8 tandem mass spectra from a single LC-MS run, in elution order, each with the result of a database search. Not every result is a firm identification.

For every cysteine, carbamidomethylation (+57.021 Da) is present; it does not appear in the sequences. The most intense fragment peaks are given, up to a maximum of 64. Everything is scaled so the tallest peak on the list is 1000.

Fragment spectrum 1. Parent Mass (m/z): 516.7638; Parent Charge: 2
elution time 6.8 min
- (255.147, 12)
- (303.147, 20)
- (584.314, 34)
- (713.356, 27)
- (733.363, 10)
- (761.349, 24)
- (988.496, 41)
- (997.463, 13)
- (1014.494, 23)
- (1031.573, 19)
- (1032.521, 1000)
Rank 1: YREPNTPR
Estimated confidence: 0.90
Modified residues: none
Molecular formula: C44H69N15O14
Calculated monoisotopic mass: 1031.5148 Da
Matched intensity: 92%
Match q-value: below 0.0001
From protein: Amino acid permease-associated region (Amuc_0037, B2UL95)
Identified fragments:
| m/z | ion |
|---|---|
| 1032.52 | p |
| 584.31 | y5 |
| 713.36 | y6 |
| 761.35 | b6 |
| 303.15 | b2-NH3 |
| 255.15 | y2-NH3 |
| 733.36 | a6 |

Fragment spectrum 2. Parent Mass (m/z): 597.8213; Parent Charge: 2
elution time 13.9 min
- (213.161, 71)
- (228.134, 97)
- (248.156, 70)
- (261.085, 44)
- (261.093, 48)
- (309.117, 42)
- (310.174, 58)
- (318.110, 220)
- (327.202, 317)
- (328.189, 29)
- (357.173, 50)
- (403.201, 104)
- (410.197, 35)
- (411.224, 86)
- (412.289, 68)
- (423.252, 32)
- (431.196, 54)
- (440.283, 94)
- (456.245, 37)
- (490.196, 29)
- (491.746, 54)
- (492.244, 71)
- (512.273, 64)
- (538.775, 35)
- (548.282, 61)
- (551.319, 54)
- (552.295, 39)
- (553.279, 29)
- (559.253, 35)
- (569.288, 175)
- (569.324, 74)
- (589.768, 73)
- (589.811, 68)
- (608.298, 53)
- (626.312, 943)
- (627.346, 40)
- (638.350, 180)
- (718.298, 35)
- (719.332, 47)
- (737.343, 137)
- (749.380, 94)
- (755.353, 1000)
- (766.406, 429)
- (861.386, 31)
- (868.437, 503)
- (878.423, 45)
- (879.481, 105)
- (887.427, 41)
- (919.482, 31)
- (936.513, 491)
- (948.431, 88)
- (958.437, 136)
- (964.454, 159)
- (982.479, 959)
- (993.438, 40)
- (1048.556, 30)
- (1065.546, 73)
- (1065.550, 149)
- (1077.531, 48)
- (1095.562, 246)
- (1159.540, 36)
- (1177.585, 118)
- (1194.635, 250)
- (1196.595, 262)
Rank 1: VLNLEGGTYTK
Estimated confidence: 0.99
Modified residues: none
Molecular formula: C53H87N13O18
Calculated monoisotopic mass: 1193.6292 Da
Matched intensity: 67%
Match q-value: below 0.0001
From protein: Outer membrane autotransporter barrel domain protein (Amuc_0584, B2UPE4)
Identified fragments:
| m/z | ion |
|---|---|
| 755.35 | y7 |
| 982.48 | y9 |
| 626.31 | y6 |
| 868.44 | y8 |
| 766.41 | b8-H2O |
| 327.20 | b3 |
| 1194.64 | p |
| 1095.56 | y10 |
| 569.29 | y5 |
| 964.45 | y9-H2O |
| 737.34 | y7-H2O |
| 228.13 | internal LN |
| 440.28 | b4 |
| 411.22 | y3 |
| 569.32 | b5 |
| 213.16 | b2 |
| 248.16 | y2 |
| 412.29 | a4 |
| 512.27 | y4 |
| 548.28 | y10²⁺ |
| 310.17 | b3-NH3 |
| 551.32 | b5-H2O |
| 491.75 | y9²⁺ |
| 608.30 | y6-H2O |
| 357.17 | internal NLE |
| 1077.53 | y10-H2O |
| 552.30 | b5-NH3 |
| 423.25 | b4-NH3 |
Apparently also in the isolation window: MEGIQSQLYK (2+, m/z 598.80): b3 318.11, b4 431.20, b5 559.25, y5 638.35, b8 887.43, y8 936.51, y9 1065.55

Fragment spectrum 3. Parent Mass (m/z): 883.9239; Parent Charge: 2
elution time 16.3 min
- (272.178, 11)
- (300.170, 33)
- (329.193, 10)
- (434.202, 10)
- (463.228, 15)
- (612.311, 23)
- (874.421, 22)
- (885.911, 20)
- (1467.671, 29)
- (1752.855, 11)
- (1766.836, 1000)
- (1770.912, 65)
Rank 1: WLSEPDKGIYDAMNK
Estimated confidence: 0.60
Also possible: something else (0.40)
Identified fragments:
| m/z | ion |
|---|---|
| 1766.84 | p |
| 300.17 | b2 |
| 1467.67 | y13 |
| 463.23 | y4 |
| 272.18 | a2 |

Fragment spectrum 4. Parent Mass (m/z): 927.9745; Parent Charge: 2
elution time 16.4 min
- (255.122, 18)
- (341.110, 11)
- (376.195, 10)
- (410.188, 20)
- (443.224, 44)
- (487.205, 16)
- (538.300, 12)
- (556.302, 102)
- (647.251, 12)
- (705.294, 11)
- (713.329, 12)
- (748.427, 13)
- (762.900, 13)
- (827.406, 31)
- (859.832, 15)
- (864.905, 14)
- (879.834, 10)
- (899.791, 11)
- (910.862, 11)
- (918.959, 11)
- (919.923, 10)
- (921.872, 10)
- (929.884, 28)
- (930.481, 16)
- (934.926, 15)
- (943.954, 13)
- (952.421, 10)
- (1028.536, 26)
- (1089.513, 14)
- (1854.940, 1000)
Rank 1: EANKLPIFDPNNNGGVR
Estimated confidence: 0.90
Modified residues: none
Molecular formula: C80H127N25O26
Calculated monoisotopic mass: 1853.9384 Da
Matched intensity: 82%
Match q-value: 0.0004
From protein: Transporter, hydrophobe/amphiphile efflux-1 (HAE1) family (Amuc_2042, B2UP81)
Identified fragments:
| m/z | ion |
|---|---|
| 1854.94 | p |
| 556.30 | b5 |
| 443.22 | b4 |
| 827.41 | y8 |
| 1028.54 | b9 |
| 1089.51 | y10 |
| 748.43 | b7-H2O |
| 538.30 | b5-H2O |
| 713.33 | y7-NH3 |
| 918.96 | p-H2O²⁺ |

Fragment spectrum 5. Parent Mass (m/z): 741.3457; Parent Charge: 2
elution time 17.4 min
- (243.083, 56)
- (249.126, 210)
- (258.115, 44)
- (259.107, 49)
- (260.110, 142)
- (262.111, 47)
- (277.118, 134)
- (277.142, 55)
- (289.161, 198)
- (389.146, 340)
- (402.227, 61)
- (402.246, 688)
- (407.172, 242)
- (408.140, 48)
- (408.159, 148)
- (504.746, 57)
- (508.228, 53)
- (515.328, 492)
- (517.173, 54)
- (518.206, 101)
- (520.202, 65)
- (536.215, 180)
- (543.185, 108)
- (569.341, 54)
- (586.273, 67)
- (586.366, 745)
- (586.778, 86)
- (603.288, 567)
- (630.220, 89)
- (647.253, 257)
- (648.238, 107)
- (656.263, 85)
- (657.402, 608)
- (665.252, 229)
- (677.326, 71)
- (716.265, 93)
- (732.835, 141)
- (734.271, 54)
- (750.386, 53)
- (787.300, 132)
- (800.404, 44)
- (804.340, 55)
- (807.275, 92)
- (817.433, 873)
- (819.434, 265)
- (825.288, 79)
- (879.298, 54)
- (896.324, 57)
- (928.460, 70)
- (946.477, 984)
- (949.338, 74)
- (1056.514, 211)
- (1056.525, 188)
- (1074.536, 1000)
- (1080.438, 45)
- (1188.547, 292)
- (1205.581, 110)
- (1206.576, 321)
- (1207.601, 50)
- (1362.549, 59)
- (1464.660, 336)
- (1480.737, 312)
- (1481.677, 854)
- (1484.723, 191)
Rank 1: EFMQECAALLNR
Estimated confidence: 0.99
Modified residues: only the fixed ones
Molecular formula: C62H100N18O20S2
Calculated monoisotopic mass: 1480.6803 Da
Matched intensity: 75%
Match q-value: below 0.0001
From protein: Peptidase T (pepT, B2UNN9)
Identified fragments:
| m/z | ion |
|---|---|
| 1074.54 | y9 |
| 946.48 | y8 |
| 817.43 | y7 |
| 1481.68 | p |
| 586.37 | y5 |
| 402.25 | y3 |
| 657.40 | y6 |
| 603.29 | y10²⁺ |
| 515.33 | y4 |
| 389.15 | internal MQE |
| 1188.55 | y10-NH3 |
| 647.25 | b5-H2O |
| 407.17 | internal FMQ |
| 665.25 | b5 |
| 249.13 | a2 |
| 289.16 | y2 |
| 1056.53 | y9-H2O |
| 536.22 | b4 |
| 408.16 | b3 |
| 732.84 | p-NH3²⁺ |
| 277.12 | b2 |
| 1205.58 | y10 |
| 648.24 | b5-NH3 |
| 518.21 | b4-H2O |
| 807.28 | b6-H2O |
| 825.29 | b6 |
| 928.46 | y8-H2O |
| 896.32 | b7 |
| 879.30 | b7-NH3 |
| 569.34 | y5-NH3 |
| 259.11 | b2-H2O |
| 1080.44 | b9 |
| 800.40 | y7-NH3 |

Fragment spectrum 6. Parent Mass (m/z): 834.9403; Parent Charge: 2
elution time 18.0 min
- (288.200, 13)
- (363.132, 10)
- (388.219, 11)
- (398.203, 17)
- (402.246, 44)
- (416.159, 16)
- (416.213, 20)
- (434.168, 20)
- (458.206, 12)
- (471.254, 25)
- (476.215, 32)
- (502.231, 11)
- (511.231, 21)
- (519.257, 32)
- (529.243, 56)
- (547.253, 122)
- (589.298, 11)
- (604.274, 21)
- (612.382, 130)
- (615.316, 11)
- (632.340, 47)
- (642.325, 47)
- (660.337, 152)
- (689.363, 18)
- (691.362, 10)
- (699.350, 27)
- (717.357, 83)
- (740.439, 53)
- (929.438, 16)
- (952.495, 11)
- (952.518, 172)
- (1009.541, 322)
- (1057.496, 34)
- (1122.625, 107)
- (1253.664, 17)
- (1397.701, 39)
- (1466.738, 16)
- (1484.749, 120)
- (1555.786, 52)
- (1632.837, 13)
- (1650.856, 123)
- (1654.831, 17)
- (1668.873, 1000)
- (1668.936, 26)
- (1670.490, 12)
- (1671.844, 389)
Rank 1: IASGSMLGPDQPINLR
Estimated confidence: 0.99
Modified residues: none
Molecular formula: C71H121N21O23S
Calculated monoisotopic mass: 1667.8665 Da
Matched intensity: 77%
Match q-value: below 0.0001
From protein: Malate dehydrogenase (mdh, B2UKY5)
Identified fragments:
| m/z | ion |
|---|---|
| 1668.87 | p |
| 1009.54 | y9 |
| 952.52 | y8 |
| 660.34 | b7 |
| 612.38 | y5 |
| 547.25 | b6 |
| 1484.75 | y14 |
| 1122.63 | y10 |
| 717.36 | b8 |
| 529.24 | b6-H2O |
| 740.44 | y6 |
| 1555.79 | y15 |
| 632.34 | a7 |
| 642.33 | b7-H2O |
| 402.25 | y3 |
| 1057.50 | b11 |
| 519.26 | a6 |
| 699.35 | b8-H2O |
| 416.21 | b5 |
| 689.36 | a8 |
| 1253.66 | y11 |
| 398.20 | b5-H2O |
| 1466.74 | y14-H2O |
| 929.44 | b10 |
| 288.20 | y2 |
| 388.22 | a5 |
| 363.13 | internal SGSM |

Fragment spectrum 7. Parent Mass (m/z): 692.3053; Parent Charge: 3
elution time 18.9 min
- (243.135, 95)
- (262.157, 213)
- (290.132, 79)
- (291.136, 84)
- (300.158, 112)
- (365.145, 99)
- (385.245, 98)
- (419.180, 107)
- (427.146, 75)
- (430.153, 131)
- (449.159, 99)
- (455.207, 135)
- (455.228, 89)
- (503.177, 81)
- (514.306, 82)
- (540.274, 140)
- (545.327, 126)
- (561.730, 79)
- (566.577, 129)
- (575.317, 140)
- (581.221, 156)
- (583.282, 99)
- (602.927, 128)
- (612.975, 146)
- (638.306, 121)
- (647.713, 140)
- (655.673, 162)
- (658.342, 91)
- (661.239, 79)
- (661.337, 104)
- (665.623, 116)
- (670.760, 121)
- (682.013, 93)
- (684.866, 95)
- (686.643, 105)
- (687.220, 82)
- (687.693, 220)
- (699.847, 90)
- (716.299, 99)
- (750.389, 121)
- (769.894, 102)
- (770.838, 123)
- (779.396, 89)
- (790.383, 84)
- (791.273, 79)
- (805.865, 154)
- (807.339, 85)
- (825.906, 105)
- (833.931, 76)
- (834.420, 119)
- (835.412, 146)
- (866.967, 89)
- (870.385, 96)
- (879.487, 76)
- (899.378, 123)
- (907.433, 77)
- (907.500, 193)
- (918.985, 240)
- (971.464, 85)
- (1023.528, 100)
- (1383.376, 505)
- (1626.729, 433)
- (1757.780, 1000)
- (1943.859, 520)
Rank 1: MWMTADEMGDAYQELRK
Estimated confidence: 0.90
Modified residues: none
Molecular formula: C88H135N23O29S3
Calculated monoisotopic mass: 2073.8958 Da
Matched intensity: 28%
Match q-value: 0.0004
From protein: RNA polymerase sigma factor SigA (sigA, B2UM02)
Identified fragments:
| m/z | ion |
|---|---|
| 1757.78 | y15 |
| 1943.86 | y16 |
| 1626.73 | y14 |
| 907.50 | y7 |
| 540.27 | y9²⁺ |
| 449.16 | b3 |
| 870.39 | y15-H2O²⁺ |
| 290.13 | a2 |

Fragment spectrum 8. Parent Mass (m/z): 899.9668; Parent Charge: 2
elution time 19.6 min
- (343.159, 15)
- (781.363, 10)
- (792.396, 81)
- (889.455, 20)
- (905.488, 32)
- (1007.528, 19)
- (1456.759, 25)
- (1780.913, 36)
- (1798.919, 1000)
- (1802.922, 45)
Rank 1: ENVIMGHLIPAGTGFSR
Estimated confidence: 0.90
Modified residues: none
Molecular formula: C79H127N23O23S
Calculated monoisotopic mass: 1797.9196 Da
Matched intensity: 92%
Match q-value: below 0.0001
From protein: DNA-directed RNA polymerase subunit beta' (rpoC, B2UQY1)
Identified fragments:
| m/z | ion |
|---|---|
| 1798.92 | p |
| 792.40 | y8 |
| 905.49 | y9 |
| 1456.76 | y14 |
| 1007.53 | b9 |
| 343.16 | b3 |
| 781.36 | b7 |

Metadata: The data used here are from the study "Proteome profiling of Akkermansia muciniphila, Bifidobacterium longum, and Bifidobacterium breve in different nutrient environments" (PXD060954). Source species: Akkermansia muciniphila ATCC BAA-835. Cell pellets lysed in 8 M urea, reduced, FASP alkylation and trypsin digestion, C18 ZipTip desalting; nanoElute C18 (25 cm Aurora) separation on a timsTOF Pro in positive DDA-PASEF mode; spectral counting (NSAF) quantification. Recorded for this sample: strain: ATCC BAA-835; treatment: monoculture; medium: BHI base medium; material: cell pellet; time: 24 h. Peptides were produced with trypsin as the protease. These spectra were measured on timsTOF Pro.